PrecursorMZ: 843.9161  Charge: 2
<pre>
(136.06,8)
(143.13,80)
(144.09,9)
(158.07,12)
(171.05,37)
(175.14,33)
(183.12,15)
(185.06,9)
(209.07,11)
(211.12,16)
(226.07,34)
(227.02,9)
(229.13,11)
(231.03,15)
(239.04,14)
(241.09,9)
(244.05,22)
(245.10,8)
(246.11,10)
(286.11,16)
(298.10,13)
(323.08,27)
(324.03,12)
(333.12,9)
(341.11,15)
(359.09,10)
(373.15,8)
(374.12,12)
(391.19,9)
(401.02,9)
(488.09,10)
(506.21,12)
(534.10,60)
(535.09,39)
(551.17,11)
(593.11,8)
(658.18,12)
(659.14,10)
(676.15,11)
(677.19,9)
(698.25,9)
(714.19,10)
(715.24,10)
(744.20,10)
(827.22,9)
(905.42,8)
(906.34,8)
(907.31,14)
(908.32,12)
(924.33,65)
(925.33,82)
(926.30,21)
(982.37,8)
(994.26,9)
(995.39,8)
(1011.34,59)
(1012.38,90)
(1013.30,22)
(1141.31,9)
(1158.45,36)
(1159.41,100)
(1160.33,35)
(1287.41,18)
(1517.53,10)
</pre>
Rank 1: GIDDKFSPLYW[+31.9898]SAR (probable)
Theoretical neutral mass: 1685.8049 Da; Cleavages seen: 12 of 13; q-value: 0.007; Precursor neutral mass: 1685.818 Da
Assignments: 136.06 (imm(Y)) | 143.13 (a2) | 158.07 (y1-17) | 171.05 (b2) | 175.14 (y1) | 229.13 (y2-17) | 246.11 (y2) | 286.11 (b3) | 333.12 (y3) | 373.15 (a4) | 401.02 (b4) | 506.21 (y8^2) | 551.17 (y4) | 658.18 (b6-18) | 676.15 (b6) | 714.19 (y5) | 827.22 (y6) | 907.31 (y7-17) | 924.33 (y7) | 1011.34 (y8) | 1158.45 (y9)

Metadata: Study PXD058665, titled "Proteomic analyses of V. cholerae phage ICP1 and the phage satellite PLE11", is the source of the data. Organisms in this study: Vibrio cholerae O1 biovar El Tor str. N16961 and Vibrio phage ICP1_2006_E. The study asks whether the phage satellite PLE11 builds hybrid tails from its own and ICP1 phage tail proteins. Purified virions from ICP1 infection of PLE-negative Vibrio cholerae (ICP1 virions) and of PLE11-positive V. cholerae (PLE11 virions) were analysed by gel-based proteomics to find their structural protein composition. The sample: strain: ICP1_2006_Dha_E deltaCRISPR deltacas2-3; material: purified ICP1 virions; genotype: PLE-negative host; treatment: infection with ICP1_2006_Dha_E deltaCRISPR deltacas2-3 at MOI 2.5. Cleavage enzyme: trypsin. MS2 spectra: HCD, acquired on Orbitrap Fusion Lumos. The fragment scans are low resolution (about ±0.5 m/z).